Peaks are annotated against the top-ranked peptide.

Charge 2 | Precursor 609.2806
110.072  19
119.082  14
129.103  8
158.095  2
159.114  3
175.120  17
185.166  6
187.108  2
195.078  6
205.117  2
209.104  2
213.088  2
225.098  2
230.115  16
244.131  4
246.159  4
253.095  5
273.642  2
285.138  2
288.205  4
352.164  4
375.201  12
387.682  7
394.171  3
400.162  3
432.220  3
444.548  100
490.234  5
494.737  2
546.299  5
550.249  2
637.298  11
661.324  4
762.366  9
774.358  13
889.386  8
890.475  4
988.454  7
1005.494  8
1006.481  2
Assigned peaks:
y(1): 175.120
y(3): 375.201
y(4): 490.234
y(5): 637.298
y(6): 774.358
y(6)^2: 387.682
y(7): 889.386
y(8): 988.454
b(2): 230.115
y(1)-17: 158.095
y(9)-17^2: 550.249
b(2)-17: 213.088
int. VDH: 352.164
int. DHF: 400.162
H immonium: 110.072
Best match: TQVDHFDAER
P(correct): 99%
Next best: none found
Chemical formula: C51H76N16O19 | Error: -0.5 ppm | Explained intensity: 38% | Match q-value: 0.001 | Observed mass: 1216.547 Da | Stretches of unproven order: T1-Q2, A8-E9

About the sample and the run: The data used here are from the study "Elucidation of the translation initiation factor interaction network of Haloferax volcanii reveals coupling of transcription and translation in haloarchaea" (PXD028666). Sampled organism(s): Haloferax volcanii. Sample details: material: cytoplasmic extract, nickel affinity eluate; extract: His6-tag co-affinity isolation, tryptic digest. The peptides come from proteins digested with trypsin. Spectra were acquired by HCD fragmentation; the instrument was LTQ Orbitrap Velos.